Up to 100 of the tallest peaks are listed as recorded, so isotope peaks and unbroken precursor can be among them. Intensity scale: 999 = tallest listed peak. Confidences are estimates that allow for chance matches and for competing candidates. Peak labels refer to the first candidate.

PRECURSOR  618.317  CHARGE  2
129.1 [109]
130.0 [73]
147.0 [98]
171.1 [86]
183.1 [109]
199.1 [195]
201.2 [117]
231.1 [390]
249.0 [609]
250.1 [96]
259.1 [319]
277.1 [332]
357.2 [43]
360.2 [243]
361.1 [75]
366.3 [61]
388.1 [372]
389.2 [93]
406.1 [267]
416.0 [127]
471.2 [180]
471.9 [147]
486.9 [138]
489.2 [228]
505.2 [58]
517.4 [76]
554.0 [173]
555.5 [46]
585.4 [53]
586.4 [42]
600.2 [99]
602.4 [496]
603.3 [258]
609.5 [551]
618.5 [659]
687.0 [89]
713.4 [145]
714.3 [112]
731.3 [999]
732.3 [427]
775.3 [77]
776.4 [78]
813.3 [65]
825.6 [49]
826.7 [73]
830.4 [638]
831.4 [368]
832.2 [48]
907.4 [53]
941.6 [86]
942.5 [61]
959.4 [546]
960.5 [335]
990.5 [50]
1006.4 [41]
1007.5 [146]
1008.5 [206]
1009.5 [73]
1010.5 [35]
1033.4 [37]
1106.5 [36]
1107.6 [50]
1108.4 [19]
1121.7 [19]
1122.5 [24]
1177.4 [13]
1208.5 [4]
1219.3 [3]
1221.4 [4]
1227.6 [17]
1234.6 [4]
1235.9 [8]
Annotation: 147.0 is y1, 360.2 is y3, 489.2 is y4, 602.4 is y5, 731.3 is y6, 366.3 is y6++, 830.4 is y7, 416.0 is y7++, 959.4 is y8, 1106.5 is y9, 554.0 is y9++, 277.1 is b2, 406.1 is b3, 505.2 is b4, 129.1 is y1-H2O, 585.4 is y5-NH3, 713.4 is y6-H2O, 357.2 is y6-H2O++, 813.3 is y7-NH3, 259.1 is b2-H2O, 388.1 is b3-H2O, 249.0 is a2, 471.2 is y4-H2O or y8-H2O++, 609.5 is precursor-H2O++, 361.1 is y3 isotope, 389.2 is b3-H2O isotope, 603.3 is y5 isotope, 732.3 is y6 isotope, 831.4 is y7 isotope, 960.5 is y8 isotope
Putative peptide: EFEVELERGK
Est. probability: 99%
Modified residues: none | Monoisotopic mass: 1234.6194 Da | Share of listed intensity explained: 69% | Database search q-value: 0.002 | Precursor neutral mass: 1234.619 Da | Specificity: one end was not made by the enzyme

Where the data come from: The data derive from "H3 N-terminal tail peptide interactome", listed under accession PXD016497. Sample species: Xenopus laevis. The peptides result from digestion with trypsin. The mass spectrometer used was Orbitrap Fusion, with HCD as the fragmentation method. The fragment scans are low resolution (about ±0.5 m/z).